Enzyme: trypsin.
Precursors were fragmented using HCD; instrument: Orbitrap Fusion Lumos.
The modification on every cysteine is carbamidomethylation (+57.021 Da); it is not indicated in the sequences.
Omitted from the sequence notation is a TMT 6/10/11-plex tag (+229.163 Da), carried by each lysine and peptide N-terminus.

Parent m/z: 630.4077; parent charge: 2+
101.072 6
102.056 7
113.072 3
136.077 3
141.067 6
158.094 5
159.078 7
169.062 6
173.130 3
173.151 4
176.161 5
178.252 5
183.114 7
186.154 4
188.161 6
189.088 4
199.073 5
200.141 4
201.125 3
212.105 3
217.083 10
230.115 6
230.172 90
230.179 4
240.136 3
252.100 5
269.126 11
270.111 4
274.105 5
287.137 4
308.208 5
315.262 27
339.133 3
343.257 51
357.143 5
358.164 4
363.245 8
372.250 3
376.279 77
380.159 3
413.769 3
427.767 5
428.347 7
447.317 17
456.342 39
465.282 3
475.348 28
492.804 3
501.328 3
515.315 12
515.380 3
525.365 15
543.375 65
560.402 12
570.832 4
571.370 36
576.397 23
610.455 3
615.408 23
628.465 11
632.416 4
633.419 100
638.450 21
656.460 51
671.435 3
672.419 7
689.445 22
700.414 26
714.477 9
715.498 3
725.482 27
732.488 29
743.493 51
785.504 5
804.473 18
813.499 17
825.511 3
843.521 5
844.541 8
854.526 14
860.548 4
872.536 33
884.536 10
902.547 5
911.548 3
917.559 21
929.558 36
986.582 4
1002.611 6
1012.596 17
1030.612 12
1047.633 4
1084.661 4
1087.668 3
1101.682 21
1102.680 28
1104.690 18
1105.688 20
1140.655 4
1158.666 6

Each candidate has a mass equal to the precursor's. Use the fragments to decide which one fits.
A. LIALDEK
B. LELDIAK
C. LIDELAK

Answer: C

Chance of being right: 99%
Annotated peaks: 102.056 immonium E | 230.172 whole tag | 315.262 a1 | 343.257 b1 | 358.164 int(IDE) | 376.279 y1 | 428.347 a2 | 447.317 y2 | 456.342 b2 | 543.375 a3 | 560.402 y3 | 571.370 b3 | 671.435 y4-H2O | 672.419 y4-NH3 | 689.445 y4 | 700.414 b4 | 785.504 a5 | 804.473 y5 | 813.499 b5 | 884.536 b6 | 917.559 y6